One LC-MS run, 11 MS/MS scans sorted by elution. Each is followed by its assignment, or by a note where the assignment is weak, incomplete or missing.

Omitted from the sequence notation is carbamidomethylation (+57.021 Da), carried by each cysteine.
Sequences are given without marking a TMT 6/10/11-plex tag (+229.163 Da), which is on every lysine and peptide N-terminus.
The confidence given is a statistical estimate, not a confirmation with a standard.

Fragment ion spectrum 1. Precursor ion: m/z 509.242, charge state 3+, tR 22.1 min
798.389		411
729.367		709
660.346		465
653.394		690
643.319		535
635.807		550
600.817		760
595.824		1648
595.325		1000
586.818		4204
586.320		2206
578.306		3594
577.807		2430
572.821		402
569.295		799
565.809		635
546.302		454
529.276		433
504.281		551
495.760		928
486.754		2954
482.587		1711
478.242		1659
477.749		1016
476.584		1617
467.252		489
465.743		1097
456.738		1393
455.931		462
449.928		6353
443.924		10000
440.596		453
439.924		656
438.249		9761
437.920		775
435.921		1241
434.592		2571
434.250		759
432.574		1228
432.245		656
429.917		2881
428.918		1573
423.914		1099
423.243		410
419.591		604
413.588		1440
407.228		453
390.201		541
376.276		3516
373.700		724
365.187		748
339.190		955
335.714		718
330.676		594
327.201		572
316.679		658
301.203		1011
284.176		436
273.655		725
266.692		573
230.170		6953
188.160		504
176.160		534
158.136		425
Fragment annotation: 230.170 [intact tag]; 376.276 [y1]; 476.584 [precursor-H3PO4+++]; 301.203 [y3-H3PO4++]; 365.187 [b4-H3PO4++]; 273.655 [b2++]; 729.367 [b4-H3PO4]; 330.676 [b3++]; 266.692 [y2++]; 390.201 [b1]; 643.319 [b3-NH3]; 660.346 [b3]; 546.302 [b2]; 529.276 [b2-NH3]
Best hit: CRNS(ph)S(ph)RK - 90%

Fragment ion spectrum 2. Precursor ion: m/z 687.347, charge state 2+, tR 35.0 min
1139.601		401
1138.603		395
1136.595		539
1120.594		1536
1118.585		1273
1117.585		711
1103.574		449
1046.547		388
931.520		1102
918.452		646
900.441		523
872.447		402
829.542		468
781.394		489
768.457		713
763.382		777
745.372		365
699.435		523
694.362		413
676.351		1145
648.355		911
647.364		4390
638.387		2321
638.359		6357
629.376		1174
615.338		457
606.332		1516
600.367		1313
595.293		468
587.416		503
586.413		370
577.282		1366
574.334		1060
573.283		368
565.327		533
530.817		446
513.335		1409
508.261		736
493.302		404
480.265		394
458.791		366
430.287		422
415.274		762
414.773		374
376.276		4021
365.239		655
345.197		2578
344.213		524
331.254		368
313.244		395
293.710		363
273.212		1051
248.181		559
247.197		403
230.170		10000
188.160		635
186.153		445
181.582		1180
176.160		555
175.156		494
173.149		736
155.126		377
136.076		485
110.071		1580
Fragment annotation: 230.170 [intact tag]; 638.359 [precursor-H3PO4++]; 376.276 [y1]; 345.197 [b1]; 110.071 [H immonium]; 513.335 [y2]; 577.282 [b3-H3PO4]; 600.367 [y3]; 676.351 [b4-H3PO4]; 931.520 [y6-H3PO4]; 763.382 [b5-H3PO4]; 508.261 [b2]; 768.457 [y5-H3PO4]; 699.435 [y4]; 900.441 [b6-H3PO4]; 136.076 [Y immonium]; 480.265 [a2]
Best hit: DYS(ph)VSHK - 95%

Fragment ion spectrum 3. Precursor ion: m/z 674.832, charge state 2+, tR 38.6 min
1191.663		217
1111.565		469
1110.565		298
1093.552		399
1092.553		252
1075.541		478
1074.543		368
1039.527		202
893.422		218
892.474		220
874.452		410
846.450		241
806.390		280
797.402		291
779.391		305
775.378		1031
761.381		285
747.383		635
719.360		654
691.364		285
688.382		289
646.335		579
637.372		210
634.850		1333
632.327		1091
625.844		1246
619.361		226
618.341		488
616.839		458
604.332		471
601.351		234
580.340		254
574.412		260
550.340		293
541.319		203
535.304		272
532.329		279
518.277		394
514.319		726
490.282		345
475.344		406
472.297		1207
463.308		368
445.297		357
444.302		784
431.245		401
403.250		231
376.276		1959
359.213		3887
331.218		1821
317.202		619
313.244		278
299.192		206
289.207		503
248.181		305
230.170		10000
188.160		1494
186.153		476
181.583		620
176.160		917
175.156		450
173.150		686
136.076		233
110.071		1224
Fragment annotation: 230.170 [intact tag]; 359.213 [b1]; 376.276 [y1]; 331.218 [a1]; 625.844 [precursor-H3PO4++]; 472.297 [b2]; 632.327 [b3]; 444.302 [a2]; 719.360 [b4]; 604.332 [a3]; 445.297 [y2-H3PO4]; 779.391 [y5-H3PO4]; 691.364 [a4]; 806.390 [b5]; 532.329 [y3-H3PO4]; 619.361 [y4-H3PO4]; 892.474 [y6-H3PO4]
Best hit: EICSSS(ph)K - 45%; alternatively EICSS(ph)SK - 30%; alternatively EICS(ph)SSK - 20%
These differ only in where the modification sits.

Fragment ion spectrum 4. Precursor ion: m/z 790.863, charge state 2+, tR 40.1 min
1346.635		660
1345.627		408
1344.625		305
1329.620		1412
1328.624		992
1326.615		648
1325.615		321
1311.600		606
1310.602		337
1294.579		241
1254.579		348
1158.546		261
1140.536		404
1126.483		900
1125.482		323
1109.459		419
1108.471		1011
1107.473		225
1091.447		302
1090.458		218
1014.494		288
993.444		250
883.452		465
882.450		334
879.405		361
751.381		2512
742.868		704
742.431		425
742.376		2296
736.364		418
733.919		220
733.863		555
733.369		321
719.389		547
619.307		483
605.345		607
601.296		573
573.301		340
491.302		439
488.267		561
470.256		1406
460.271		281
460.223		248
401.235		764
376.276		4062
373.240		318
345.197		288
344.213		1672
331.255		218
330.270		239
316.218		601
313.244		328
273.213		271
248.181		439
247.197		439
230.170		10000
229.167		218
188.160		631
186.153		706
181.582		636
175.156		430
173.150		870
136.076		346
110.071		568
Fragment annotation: 230.170 [intact tag]; 376.276 [y1]; 344.213 [b1]; 470.256 [b3-H3PO4]; 401.235 [b2]; 605.345 [y3]; 316.218 [a1]; 601.296 [b4-H3PO4]; 719.389 [y4]; 491.302 [y2]; 136.076 [Y immonium]; 882.450 [y5]; 373.240 [a2]; 1107.473 [b8-H3PO4]
Best hit: NGS(ph)MYNNDK - 90%; alternatively NGSMY(ph)NNDK - 10%
These differ only in where the modification sits.

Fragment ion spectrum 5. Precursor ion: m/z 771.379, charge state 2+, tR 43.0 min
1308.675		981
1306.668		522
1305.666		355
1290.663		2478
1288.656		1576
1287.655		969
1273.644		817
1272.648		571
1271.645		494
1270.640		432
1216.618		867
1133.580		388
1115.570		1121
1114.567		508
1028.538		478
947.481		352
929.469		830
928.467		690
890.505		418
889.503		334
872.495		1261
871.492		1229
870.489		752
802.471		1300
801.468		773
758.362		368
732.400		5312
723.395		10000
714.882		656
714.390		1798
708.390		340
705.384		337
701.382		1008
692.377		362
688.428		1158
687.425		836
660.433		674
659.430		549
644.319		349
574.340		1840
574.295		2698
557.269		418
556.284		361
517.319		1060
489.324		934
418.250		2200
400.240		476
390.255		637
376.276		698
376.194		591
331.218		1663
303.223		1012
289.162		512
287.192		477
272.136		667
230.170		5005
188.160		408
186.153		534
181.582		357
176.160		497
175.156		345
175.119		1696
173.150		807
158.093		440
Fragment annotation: 230.170 [intact tag]; 574.295 [y5]; 418.250 [b2]; 574.340 [b4]; 175.119 [y1]; 331.218 [b1]; 517.319 [b3]; 303.223 [a1]; 489.324 [a3]; 687.425 [b5]; 801.468 [b6]; 870.489 [b7-H3PO4]; 272.136 [y2-NH3]; 390.255 [a2]; 376.194 [y3]; 659.430 [a5]; 289.162 [y2]; 400.240 [b2-H2O]; 158.093 [y1-NH3]; 557.269 [y5-NH3]; 556.284 [y5-H2O]
Best hit: TSVGLNS(ph)PTSNR - 99%

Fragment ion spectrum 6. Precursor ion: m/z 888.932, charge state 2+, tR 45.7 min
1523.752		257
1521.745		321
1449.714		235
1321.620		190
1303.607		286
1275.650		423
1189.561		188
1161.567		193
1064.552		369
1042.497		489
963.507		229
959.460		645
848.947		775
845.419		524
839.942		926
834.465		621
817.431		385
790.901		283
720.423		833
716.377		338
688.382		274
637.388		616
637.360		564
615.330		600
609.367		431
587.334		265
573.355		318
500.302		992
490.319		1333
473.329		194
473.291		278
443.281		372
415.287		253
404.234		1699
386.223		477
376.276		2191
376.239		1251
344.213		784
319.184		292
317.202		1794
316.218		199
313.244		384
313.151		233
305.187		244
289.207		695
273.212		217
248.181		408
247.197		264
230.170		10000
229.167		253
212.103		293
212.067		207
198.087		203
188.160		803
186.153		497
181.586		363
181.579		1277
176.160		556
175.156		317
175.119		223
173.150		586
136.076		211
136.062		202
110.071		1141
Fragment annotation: 230.170 [intact tag]; 376.276 [y1]; 317.202 [b1]; 404.234 [b2]; 490.319 [y2]; 376.239 [a2]; 839.942 [precursor-H3PO4++]; 720.423 [y4-H3PO4]; 289.207 [a1]; 959.460 [b7]; 834.465 [y5-H3PO4]; 637.388 [y3]; 615.330 [b4]; 845.419 [b6]; 1042.497 [b8-H3PO4]; 386.223 [b2-H2O]; 1275.650 [y9-H3PO4]; 1064.552 [y7-H3PO4]; 716.377 [b5]; 1303.607 [b10-H3PO4]; 473.291 [a3]; 688.382 [a5]; 587.334 [a4]; 313.151 [PNT internal]; 963.507 [y6-H3PO4]; 1189.561 [b9-H3PO4]
Best hit: SSPNTENT(ph)FNK - 99%

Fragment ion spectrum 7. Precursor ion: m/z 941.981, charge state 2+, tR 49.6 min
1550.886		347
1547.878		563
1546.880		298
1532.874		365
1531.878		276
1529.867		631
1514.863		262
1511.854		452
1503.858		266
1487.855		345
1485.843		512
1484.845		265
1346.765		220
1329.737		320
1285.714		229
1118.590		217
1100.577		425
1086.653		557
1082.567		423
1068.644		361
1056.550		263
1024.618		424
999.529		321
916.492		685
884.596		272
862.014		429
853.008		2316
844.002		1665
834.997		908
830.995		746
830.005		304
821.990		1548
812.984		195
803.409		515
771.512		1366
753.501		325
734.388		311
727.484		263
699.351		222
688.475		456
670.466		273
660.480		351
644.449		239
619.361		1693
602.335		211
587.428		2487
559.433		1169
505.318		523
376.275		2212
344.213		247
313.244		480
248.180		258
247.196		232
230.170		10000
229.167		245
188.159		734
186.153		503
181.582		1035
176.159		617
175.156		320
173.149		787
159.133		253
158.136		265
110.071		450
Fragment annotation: 230.170 [intact tag]; 587.428 [b1]; 376.275 [y1]; 619.361 [y3]; 771.512 [b3-H3PO4]; 559.433 [a1]; 916.492 [y6-H3PO4]; 505.318 [y2]; 803.409 [y5-H3PO4]; 688.475 [b2]; 660.480 [a2]; 734.388 [y4]; 670.466 [b2-H2O]; 884.596 [b4-H3PO4]; 602.335 [y3-NH3]
Best hit: KTT(ph)LS(ph)DNEK - 95%

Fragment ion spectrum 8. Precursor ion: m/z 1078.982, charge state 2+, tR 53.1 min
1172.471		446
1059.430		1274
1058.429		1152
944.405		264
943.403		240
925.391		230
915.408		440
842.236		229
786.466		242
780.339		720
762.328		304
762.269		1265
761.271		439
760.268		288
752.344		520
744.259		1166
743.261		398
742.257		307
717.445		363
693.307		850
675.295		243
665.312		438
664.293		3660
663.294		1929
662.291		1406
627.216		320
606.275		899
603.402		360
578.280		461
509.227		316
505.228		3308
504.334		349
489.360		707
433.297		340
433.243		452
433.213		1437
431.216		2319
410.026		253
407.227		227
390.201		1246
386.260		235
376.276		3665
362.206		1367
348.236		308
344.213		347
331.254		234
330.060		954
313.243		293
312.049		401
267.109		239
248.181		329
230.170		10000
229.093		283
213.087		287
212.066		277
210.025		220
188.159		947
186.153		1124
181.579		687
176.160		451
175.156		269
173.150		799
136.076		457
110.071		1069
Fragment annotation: 230.170 [intact tag]; 376.276 [y1]; 505.228 [b2]; 362.206 [a1]; 1059.430 [b7 M+1]; 390.201 [b1]; 1058.429 [b7]; 606.275 [b3]; 693.307 [b4]; 780.339 [b5]; 489.360 [y2]; 752.344 [a5]; 578.280 [a3]; 136.076 [Y immonium]; 1172.471 [b8]; 915.408 [a6]; 665.312 [a4]; 717.445 [y4]; 603.402 [y3]; 762.328 [b5-H2O]; 944.405 [b6 M+1]; 675.295 [b4-H2O]; 786.466 [y5-H3PO4]; 943.403 [b6]; 925.391 [b6-H2O]
Best hit: CDTSSYDNTS(ph)NNIK - 85%; alternatively CDTSSYDNT(ph)SNNIK - 15%
These differ only in where the modification sits.

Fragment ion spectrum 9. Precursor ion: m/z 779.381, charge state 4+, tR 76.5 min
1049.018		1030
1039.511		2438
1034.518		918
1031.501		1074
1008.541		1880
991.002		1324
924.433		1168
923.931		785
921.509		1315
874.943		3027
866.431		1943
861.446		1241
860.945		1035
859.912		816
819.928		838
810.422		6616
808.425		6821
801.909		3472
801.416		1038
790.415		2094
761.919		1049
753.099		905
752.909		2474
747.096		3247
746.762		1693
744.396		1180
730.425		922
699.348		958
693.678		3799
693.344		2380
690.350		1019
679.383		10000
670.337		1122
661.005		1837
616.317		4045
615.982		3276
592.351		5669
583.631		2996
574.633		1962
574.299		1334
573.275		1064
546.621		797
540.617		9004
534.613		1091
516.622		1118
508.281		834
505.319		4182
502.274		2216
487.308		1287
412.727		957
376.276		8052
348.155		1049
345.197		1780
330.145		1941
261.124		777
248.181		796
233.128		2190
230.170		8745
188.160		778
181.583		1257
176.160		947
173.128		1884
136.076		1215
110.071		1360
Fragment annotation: 679.383 [y4]; 230.170 [intact tag]; 376.276 [y1]; 808.425 [y5]; 810.422 [b12-H3PO4++]; 592.351 [y3]; 505.319 [y2]; 874.943 [b13-H3PO4++]; 752.909 [b11-H3PO4++]; 233.128 [PY-CO internal]; 790.415 [y5-H2O]; 330.145 [PYS-H2O internal]; 1008.541 [y7]; 921.509 [y6]; 487.308 [y2-H2O]; 136.076 [Y immonium]; 924.433 [b13++ M+1]; 573.275 [b12+++]; 348.155 [PYS internal]; 690.350 [y10-H2O++]; 699.348 [y10++]; 412.727 [b5++]; 923.931 [b13++]; 261.124 [PY internal]
Best hit: SYTSRIS(ph)RINDDEPYSIESSEK - 45%; alternatively S(ph)YTSRISRINDDEPYSIESSEK - 35%; alternatively SYTS(ph)RISRINDDEPYSIESSEK - 10%; alternatively SYT(ph)SRISRINDDEPYSIESSEK - 5%
These differ only in where the modification sits.

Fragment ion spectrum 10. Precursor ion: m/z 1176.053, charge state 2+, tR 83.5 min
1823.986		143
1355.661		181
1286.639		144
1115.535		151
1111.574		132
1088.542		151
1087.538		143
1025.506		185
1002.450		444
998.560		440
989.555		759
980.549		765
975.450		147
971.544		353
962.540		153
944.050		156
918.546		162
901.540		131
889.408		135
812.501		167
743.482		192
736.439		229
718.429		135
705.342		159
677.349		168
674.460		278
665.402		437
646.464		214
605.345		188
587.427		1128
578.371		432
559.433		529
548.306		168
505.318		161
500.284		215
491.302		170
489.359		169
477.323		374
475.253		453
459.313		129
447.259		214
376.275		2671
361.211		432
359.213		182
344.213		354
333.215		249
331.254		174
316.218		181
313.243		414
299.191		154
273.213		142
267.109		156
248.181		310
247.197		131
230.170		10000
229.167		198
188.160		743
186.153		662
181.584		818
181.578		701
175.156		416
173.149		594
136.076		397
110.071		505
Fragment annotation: 230.170 [intact tag]; 376.275 [y1]; 475.253 [b2]; 1002.450 [b7-H3PO4]; 361.211 [b1]; 136.076 [Y immonium]; 333.215 [a1]; 447.259 [a2]; 605.345 [y3]; 1025.506 [y6]; 491.302 [y2]; 677.349 [a4]; 548.306 [a3]; 705.342 [b4]; 1115.535 [b8-H3PO4]
Best hit: MNTES(ph)NNILYEQNDK - 98%

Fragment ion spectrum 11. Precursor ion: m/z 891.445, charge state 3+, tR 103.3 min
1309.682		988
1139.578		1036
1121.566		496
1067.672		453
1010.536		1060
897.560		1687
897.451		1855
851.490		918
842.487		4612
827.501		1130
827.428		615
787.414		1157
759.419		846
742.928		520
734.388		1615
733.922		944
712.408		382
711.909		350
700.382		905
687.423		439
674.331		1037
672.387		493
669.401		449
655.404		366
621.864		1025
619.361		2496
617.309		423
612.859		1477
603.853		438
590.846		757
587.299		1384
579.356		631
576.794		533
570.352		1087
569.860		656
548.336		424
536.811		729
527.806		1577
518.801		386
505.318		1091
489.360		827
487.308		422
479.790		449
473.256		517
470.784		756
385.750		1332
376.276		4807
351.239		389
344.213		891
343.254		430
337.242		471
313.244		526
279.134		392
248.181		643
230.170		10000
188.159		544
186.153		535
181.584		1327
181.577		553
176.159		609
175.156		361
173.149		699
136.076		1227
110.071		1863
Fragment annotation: 230.170 [intact tag]; 376.276 [y1]; 619.361 [y3]; 897.451 [y5]; 734.388 [y4]; 385.750 [b3-H3PO4++]; 136.076 [Y immonium]; 505.318 [y2]; 1010.536 [y6]; 1139.578 [y7]; 1309.682 [y9]; 344.213 [b1]; 576.794 [b6-H3PO4++]; 1121.566 [y7-H2O]; 487.308 [y2-H2O]; 351.239 [b2++]
Best hit: NKS(ph)TS(ph)NIGIELYDNEK - 65%; alternatively NKS(ph)T(ph)SNIGIELYDNEK - 30%
These differ only in where the modification sits.

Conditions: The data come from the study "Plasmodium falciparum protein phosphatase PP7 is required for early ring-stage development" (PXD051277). Taxon: Plasmodium falciparum 3D7. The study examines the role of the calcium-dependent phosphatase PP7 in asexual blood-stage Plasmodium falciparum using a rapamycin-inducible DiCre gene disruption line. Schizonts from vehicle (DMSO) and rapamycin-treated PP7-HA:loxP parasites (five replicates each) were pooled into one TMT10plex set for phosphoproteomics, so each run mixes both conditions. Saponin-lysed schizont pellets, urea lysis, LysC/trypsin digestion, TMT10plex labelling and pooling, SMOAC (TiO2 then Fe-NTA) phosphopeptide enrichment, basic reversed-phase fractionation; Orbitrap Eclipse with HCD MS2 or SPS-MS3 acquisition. The sample: strain: 3D7 DiCre PP7-HA:loxP; material: schizonts (saponin-lysed parasite pellet); medium: RPMI 1640 with Albumax II in human erythrocytes; extract: SMOAC phosphopeptide enrichment, basic reversed-phase fractionation; tmt channels: vehicle (DMSO) vs rapamycin-induced PP7 disruption, 5 each; fraction: fraction 4. The peptides come from proteins digested with trypsin. Fragmentation was carried out by HCD, with Orbitrap Eclipse as the instrument.